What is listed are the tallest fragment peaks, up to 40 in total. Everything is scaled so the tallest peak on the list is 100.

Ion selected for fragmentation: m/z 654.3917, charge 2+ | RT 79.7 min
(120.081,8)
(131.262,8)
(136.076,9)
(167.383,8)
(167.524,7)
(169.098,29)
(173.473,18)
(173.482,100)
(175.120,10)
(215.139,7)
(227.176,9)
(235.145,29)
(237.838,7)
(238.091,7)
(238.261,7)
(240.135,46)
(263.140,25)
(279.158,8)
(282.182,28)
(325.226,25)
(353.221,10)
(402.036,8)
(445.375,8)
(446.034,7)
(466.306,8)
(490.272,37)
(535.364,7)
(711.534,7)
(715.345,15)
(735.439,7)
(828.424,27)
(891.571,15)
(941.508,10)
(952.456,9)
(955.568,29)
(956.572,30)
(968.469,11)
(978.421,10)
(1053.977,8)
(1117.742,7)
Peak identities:
- y4, 490.272
- y9, 955.568
- b2 +AP, 169.098
- b3 +A, 240.135
- b4 +L, 353.221
- y9-CH4SO, 891.571
- a4, 325.226
- internal PAL, 282.182
- internal PLALA, 466.306
- y9 iso1, 956.572
Peptide: APALPLALAPVM[+15.9949]K
Match confidence: high, 90%
Other contenders: nothing close
Theoretical neutral mass: 1306.7683 Da; Share of listed intensity explained: 39%; Backbone bonds with an ion: 4 of 12; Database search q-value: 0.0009; Protein: Menaquinone reductase, molybdopterin-binding-like subunit (qrcB, Q72E84); Residues: 558-570; Species: Nitratidesulfovibrio vulgaris; Observed mass: 1306.769 Da

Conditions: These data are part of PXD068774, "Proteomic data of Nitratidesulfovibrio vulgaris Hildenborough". Species sampled: Nitratidesulfovibrio vulgaris str. Hildenborough. Sample details: strain: Hildenborough DSM 644; material: whole cell pellet; treatment: no sulfamethoxazole; dose: 0 µM; medium: hydrogen, acetate, sulfate; time: day 31, late stationary phase; extract: tryptic digest of crude extract. The proteins were cleaved with trypsin. For these measurements the instrument was Orbitrap Fusion and fragmentation was done by HCD.